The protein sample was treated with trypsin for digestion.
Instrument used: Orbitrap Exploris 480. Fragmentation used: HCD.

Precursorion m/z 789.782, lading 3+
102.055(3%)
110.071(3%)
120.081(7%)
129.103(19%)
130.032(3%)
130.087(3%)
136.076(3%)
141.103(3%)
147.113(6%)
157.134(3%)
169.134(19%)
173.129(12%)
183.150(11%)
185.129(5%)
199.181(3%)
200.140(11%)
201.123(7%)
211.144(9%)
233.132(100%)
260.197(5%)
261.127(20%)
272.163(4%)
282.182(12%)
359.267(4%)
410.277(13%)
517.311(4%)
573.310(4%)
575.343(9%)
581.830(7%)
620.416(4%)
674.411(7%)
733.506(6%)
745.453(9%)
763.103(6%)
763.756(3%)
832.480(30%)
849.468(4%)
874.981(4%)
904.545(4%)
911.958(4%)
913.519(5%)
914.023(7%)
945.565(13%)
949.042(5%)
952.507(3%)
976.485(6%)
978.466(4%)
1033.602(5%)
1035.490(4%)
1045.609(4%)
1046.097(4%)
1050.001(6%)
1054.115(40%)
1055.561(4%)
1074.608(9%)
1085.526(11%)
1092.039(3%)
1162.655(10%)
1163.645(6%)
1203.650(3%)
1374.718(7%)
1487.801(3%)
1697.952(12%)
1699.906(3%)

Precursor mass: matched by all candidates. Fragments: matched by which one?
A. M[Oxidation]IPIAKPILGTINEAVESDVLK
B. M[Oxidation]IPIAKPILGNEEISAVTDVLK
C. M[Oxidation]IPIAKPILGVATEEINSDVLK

Selected: B, M[Oxidation]IPIAKPILGNEEISAVTDVLK.

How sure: 0.99
Labelled peaks:
- 233.132: a2
- 1054.115: y20^2
- 832.480: y8
- 261.127: b2
- 129.103: y1-18
- 945.565: y9
- 410.277: internal PIAK
- 173.129: internal IS-28
- 282.182: internal PIA
- 1697.952: y16
- 183.150: internal IP-28
- 200.140: internal AK
- 211.144: internal IP
- 745.453: y7
- 575.343: y5
- 1074.608: y10
- 201.123: internal IS
- 674.411: y6
- 1374.718: y13
- 914.023: y17^2 M+1
- 147.113: y1
- 949.042: y18^2
- 185.129: internal IA
- 913.519: y17^2
- 260.197: y2
- 849.468: y16^2
- 517.311: b10-17^2
- 620.416: internal PIAKPI
- 359.267: y3
- 272.163: internal ISA
- 102.055: imm E
- 130.087: y1-17
- 157.134: internal IA-28
- 1203.650: y11
- 1487.801: y14